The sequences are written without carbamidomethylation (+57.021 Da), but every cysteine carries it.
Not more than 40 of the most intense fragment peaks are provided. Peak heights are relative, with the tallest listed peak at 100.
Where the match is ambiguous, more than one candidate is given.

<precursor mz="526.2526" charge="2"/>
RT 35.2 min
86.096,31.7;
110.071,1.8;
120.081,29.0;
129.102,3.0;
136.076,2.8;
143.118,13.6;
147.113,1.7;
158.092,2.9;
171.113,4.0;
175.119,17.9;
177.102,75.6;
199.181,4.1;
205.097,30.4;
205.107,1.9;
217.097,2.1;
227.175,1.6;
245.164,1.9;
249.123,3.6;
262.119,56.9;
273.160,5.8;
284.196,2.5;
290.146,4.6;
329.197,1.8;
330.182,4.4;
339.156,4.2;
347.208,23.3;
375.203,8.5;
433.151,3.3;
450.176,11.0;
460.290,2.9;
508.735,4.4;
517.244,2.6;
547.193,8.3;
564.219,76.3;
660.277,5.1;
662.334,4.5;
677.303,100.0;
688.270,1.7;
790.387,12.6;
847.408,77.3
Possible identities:
* GFGLINCDR (prob. 99%)
Molecular formula: C44H70N14O14S
Cleavages seen: 7 of 8
Observed mass: 1050.491 Da
Order not fixed by the main ion series: G1-F2
Matched peaks:
  175.119 y1
  290.146 y2
  450.176 y3
  564.219 y4
  677.303 y5
  339.156 y5²⁺
  790.387 y6
  847.408 y7
  205.097 b2
  262.119 b3
  375.203 b4
  158.092 y1-NH3
  433.151 y3-NH3
  547.193 y4-NH3
  660.277 y5-NH3
  177.102 a2
  347.208 a4
  517.244 p-H2O²⁺
  143.118 GL-CO internal
  171.113 GL internal
  199.181 LI-CO internal
  227.175 LI internal
  284.196 GLI internal
  86.096 Imm-L/I
  120.081 Imm-F

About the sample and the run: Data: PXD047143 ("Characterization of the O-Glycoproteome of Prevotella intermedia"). The sample analysed here came from Prevotella intermedia ATCC 25611 = DSM 20706. Sample details: strain: ATCC 25611. The peptides result from digestion with trypsin. The experiment used Orbitrap Fusion Lumos as its mass spectrometer.